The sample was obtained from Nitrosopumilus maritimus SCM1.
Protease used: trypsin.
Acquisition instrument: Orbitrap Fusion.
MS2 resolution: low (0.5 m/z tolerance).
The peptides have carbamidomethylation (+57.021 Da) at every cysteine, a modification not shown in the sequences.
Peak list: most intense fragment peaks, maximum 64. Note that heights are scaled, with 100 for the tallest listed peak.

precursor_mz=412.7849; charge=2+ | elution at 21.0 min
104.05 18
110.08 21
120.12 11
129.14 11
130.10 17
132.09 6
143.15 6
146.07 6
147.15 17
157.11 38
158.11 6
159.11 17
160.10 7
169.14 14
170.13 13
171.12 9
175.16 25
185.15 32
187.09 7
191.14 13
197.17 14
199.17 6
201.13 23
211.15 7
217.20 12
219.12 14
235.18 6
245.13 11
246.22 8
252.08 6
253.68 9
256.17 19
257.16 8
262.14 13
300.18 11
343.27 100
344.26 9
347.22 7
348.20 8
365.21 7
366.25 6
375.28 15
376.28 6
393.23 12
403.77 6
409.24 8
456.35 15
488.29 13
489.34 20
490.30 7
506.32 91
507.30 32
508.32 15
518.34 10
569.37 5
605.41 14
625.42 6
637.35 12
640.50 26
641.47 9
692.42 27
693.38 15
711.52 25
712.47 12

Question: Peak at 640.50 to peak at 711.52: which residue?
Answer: Observed difference: 71.02. Matching residue: alanine (A). Residue mass: 71.04.

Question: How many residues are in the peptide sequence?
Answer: A total of 8 residues.

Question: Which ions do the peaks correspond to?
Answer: 147.15 = y1+, 246.22 = y2+, 343.27 = y3+, 456.35 = y4+, 569.37 = y5+, 640.50 = y6+, 711.52 = y7+, 185.15 = b2+, 256.17 = b3+, 129.14 = y1-H2O+, 130.10 = y1-NH3+, 157.11 = a2+, 403.77 = precursor-H2O++, 641.47 = y6+ isotope, 712.47 = y7+ isotope

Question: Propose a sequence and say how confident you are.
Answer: IAAIIPVK
Probability correct: 99%

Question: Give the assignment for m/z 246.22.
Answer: The ion y2+ accounts for m/z 246.22: the last 2 residues (VK), charge 1+.

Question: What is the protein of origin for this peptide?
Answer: 2-phospho-L-lactate guanylyltransferase (cofC, A9A392), residues 3 to 10.